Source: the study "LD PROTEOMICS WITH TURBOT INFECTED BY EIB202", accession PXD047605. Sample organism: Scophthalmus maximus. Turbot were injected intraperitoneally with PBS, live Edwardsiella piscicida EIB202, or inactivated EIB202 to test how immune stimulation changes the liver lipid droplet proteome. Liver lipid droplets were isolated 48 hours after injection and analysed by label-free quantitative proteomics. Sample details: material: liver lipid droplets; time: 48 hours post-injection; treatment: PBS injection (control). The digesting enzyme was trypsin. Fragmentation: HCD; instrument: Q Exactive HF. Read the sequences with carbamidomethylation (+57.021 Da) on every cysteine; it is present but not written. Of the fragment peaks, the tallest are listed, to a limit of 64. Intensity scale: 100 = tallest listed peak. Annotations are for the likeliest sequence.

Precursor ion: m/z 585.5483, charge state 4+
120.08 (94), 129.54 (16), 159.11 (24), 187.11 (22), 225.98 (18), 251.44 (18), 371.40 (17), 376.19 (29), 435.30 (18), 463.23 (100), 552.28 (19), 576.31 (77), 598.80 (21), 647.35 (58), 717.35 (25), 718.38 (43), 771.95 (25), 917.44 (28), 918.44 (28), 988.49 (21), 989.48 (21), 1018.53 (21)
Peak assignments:
imm. F 120.08
int(SV-CO) 159.11
int(SV) 187.11
y3 376.19
y4 463.23
y5 576.31
y6 647.35
b6 717.35
y7 718.38
b8 917.44
b8 iso1 918.44
b9 988.49
y11 1018.53
Sequence: KSWDSLAEAFSVASAAAALSSNR
Confidence: 90%
PTMs: none | Formula: C101H159N29O35 | Monoisotopic mass: 2338.1553 Da | Backbone bonds with an ion: 9 of 22 | Residues whose order the peaks leave open: K1-L6, A7-E8, F10-V12, A13-A16, S21-R23